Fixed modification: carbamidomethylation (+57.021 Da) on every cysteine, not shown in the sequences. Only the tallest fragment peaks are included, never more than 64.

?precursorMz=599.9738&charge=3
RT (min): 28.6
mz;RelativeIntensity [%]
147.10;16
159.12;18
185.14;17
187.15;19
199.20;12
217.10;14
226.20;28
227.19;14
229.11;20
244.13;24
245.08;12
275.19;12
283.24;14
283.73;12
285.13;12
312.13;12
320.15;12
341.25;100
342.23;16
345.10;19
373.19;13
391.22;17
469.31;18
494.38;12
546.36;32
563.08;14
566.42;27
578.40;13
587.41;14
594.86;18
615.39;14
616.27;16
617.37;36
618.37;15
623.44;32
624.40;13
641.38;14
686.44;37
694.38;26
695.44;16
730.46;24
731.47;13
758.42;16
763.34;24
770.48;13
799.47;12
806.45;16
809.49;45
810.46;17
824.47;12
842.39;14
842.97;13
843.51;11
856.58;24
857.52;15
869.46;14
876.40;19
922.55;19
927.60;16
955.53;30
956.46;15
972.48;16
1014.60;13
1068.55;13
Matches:
* FDGVSQEIIDAGPKPPQ [0.99]
Modifications: none
Elemental formula: C80H124N20O27
Calculated mass: 1796.8945 Da
Mass error: +2.8 ppm
Share of listed intensity explained: 38%
Source protein: Phosphoenolpyruvate carboxykinase (ATP) (pckA, A9A589)
Precursor neutral mass: 1796.900 Da
Ions assigned: 147.10 y1+, 226.20 y2-H2O+, 244.13 y2+, 283.73 y5++, 320.15 b3+, 341.25 y3+, 391.22 a4+, 469.31 y4+, 566.42 y5+, 616.27 b6-H2O+, 623.44 y6+, 624.40 y6+ isotope, 694.38 y7+, 763.34 b7+, 809.49 y8+, 810.46 y8+ isotope, 876.40 b8+, 922.55 y9+

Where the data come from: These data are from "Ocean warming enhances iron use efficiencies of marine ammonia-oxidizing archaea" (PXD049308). The specimen is from Nitrosopumilus maritimus SCM1. Sample details: strain: SCM1; material: whole cells; medium: trace metal clean medium with 1 mM ammonia. Proteolytic enzyme: trypsin. The experiment used Orbitrap Fusion as its mass spectrometer. Fragments were measured at unit resolution, so match them within 0.5 m/z.